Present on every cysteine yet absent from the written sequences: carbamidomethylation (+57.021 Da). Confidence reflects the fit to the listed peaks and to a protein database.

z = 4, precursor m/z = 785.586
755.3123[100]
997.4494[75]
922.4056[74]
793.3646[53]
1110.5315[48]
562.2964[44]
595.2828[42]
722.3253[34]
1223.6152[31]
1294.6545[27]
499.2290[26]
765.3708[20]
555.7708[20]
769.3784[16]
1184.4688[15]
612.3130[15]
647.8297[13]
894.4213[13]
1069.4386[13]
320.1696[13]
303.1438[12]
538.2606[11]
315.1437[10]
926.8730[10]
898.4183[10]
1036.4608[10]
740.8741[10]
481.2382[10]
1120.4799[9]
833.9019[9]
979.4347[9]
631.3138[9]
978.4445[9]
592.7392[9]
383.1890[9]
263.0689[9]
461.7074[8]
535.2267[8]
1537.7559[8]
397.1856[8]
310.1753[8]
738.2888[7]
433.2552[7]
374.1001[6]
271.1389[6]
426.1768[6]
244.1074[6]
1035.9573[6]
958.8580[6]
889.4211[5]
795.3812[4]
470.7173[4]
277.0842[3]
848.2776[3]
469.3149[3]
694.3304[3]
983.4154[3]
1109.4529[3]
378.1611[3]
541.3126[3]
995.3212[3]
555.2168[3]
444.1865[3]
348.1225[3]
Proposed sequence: YRLECAEM[Oxidation]DCEEGWALLK[GG]CGGGNYK
Confidence: 99%
Modifications: oxidation on M8 and a diglycine remnant of ubiquitin on K18; Theoretical neutral mass: 3138.3304 Da; Cleavages seen: 21 of 24; Protein match: Antiviral innate immune response effector IFIT1 (Ifit1, Q64282); Protein positions: 131-155; Organism: Mus musculus; Precursor neutral mass: 3138.315 Da; Residues the ladder does not order: Y1-R2, G22-N23, Y24-K25
Annotation:
755.3123[100] "y7"
997.4494[75] "y8"
922.4056[74] "b7"
793.3646[53] "b6"
1110.5315[48] "y9"
562.2964[44] "b4"
595.2828[42] "y6"
722.3253[34] "b5"
1223.6152[31] "y10"
1294.6545[27] "y11"
499.2290[26] "y8++"
765.3708[20] "a6"
555.7708[20] "y9++"
769.3784[16] "y13++"
1184.4688[15] "b9"
612.3130[15] "y10++"
647.8297[13] "y11++"
894.4213[13] "unassigned"
1069.4386[13] "b8"
320.1696[13] "b2"
303.1438[12] "b2-NH3"
538.2606[11] "y5"
315.1437[10] "int. GWA"
926.8730[10] "unassigned"
898.4183[10] "y15++"
1036.4608[10] "y17++ isotope"
740.8741[10] "y12++"
481.2382[10] "y4"
1120.4799[9] "unassigned"
833.9019[9] "y14++"
979.4347[9] "unassigned"
631.3138[9] "unassigned"
978.4445[9] "y16++"
592.7392[9] "b9++"
383.1890[9] "unassigned"
263.0689[9] "int. M[Oxidation]D"
461.7074[8] "b7++"
535.2267[8] "b8++"
1537.7559[8] "y13"
397.1856[8] "b6++"
310.1753[8] "y2"
738.2888[7] "y7-NH3"
433.2552[7] "b3"
374.1001[6] "unassigned"
271.1389[6] "unassigned"
426.1768[6] "unassigned"
244.1074[6] "int. GW"
1035.9573[6] "y17++"
958.8580[6] "b15++"
889.4211[5] "y15-H2O++"
795.3812[4] "unassigned"
470.7173[4] "unassigned"
277.0842[3] "int. EM[Oxidation]"
848.2776[3] "unassigned"
469.3149[3] "int. LLK[GG]"
694.3304[3] "a5"
983.4154[3] "unassigned"
1109.4529[3] "unassigned"
378.1611[3] "y7++"
541.3126[3] "unassigned"
995.3212[3] "unassigned"
555.2168[3] "unassigned"
444.1865[3] "int. EGWA"
348.1225[3] "int. AEM[Oxidation]"

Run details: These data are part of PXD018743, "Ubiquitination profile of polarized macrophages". The sample was prepared from Mus musculus. Sample details: material: macrophages; treatment: lipopolysaccharide; extract: K-ε-GG ubiquitin remnant peptide enrichment. Peptides were produced with trypsin as the protease. Fragmentation was carried out by HCD, with Q Exactive as the instrument.